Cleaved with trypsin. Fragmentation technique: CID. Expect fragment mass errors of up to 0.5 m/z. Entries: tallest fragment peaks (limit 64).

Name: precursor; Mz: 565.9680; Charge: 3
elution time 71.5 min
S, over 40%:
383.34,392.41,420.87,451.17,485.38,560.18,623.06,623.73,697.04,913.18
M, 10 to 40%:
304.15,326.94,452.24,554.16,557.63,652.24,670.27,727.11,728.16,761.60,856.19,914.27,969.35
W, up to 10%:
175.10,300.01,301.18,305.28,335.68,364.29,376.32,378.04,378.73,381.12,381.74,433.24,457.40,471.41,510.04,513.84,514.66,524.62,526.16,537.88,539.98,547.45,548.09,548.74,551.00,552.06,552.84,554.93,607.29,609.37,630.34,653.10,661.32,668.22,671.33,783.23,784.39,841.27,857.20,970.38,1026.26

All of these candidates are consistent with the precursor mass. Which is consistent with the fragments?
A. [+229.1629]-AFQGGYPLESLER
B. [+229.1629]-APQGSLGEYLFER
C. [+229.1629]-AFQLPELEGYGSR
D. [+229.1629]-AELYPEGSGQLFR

Pick B, [+229.1629]-APQGSLGEYLFER. Matched b and y ions: 3 for A, 16 for B, 3 for C and 2 for D.

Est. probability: 99%
What each peak is:
175.10,y1
301.18,b1
304.15,y2
335.68,b5 2+
383.34,b6-H2O 2+
392.41,b6 2+
420.87,b7 2+
451.17,y3
452.24,y3 13C
457.40,y7 2+
485.38,b8 2+
513.84,y8 2+
526.16,b3
557.63,y9 2+ or b9-H2O 2+
560.18,precursor-H2O 3+
623.73,b10 2+
652.24,b5-H2O
670.27,b5
671.33,b5 13C
697.04,b11 2+
727.11,y5
761.60,b12 2+
783.23,b6
856.19,y6
857.20,y6 13C
913.18,y7
914.27,y7 13C
969.35,b8
970.38,b8 13C
1026.26,y8